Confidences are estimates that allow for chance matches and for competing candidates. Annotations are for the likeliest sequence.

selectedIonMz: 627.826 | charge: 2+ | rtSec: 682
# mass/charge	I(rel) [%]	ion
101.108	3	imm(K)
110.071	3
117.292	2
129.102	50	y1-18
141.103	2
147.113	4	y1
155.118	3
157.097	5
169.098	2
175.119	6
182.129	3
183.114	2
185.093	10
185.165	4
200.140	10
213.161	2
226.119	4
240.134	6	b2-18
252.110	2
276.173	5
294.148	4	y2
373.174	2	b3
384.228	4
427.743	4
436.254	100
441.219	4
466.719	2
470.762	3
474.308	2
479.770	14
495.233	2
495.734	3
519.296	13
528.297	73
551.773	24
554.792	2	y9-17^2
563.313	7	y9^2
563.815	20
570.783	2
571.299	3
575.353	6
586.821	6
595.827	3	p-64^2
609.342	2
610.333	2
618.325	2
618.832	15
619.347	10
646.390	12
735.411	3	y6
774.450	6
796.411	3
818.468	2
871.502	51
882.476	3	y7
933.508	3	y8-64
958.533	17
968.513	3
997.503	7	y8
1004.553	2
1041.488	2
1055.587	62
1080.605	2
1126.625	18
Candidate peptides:
* EKDFAEKLM[+15.9949]K, 90%
Mods: oxidation on M9
Elemental formula: C55H91N13O18S
Matched intensity: 15%
Backbone bonds with an ion: 6 of 9
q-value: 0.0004
Protein's organism: Methanococcus maripaludis
Measured neutral mass: 1253.637 Da
Order not shown by the fragments: A5-L8
Likely also present: KAPSPQATSIVR, 2+, precursor 627.86. Ions: 175.119 (y1); 200.140 (b2); 384.228 (b4); 474.308 (y4); 575.353 (y5); 646.390 (y6); 774.450 (y7); 871.502 (y8); 958.533 (y9); 1055.587 (y10); 1080.605 (b11); 1126.625 (y11)

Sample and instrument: Species in the dataset: Nitratidesulfovibrio vulgaris str. Hildenborough and Methanococcus maripaludis S2. Peptides were produced with trypsin as the protease. Precursors were fragmented using HCD; instrument: Orbitrap Exploris 480.